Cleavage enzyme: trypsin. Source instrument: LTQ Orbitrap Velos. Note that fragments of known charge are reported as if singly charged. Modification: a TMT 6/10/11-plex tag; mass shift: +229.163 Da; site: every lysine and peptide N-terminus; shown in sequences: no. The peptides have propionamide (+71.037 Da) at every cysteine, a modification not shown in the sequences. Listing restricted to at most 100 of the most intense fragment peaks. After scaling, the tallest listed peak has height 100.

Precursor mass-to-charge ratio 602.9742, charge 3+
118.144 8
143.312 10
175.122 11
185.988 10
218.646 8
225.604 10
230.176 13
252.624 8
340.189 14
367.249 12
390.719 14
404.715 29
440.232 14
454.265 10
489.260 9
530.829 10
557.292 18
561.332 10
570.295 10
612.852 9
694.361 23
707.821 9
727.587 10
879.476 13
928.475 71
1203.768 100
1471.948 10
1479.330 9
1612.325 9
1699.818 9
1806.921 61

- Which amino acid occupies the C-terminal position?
  That is arginine (R).

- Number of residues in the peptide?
  Peptide length = 13 residues.

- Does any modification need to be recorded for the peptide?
  No, there is none to report.

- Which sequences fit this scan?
  HSPQEAPHVQYER
How sure: confident
Alternatives: nothing close

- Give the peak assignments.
  y1+ at 175.122, y3-NH3++ at 225.604, b4++ at 340.189, b5++ at 404.715, b6++ at 440.232, b2+ at 454.265, b8++ at 557.292, y5+ at 694.361, b6+ at 879.476, y7+ at 928.475, parent+ at 1806.921

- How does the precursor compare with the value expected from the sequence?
  m/z (calc) = 602.9743; error = -0.2 ppm.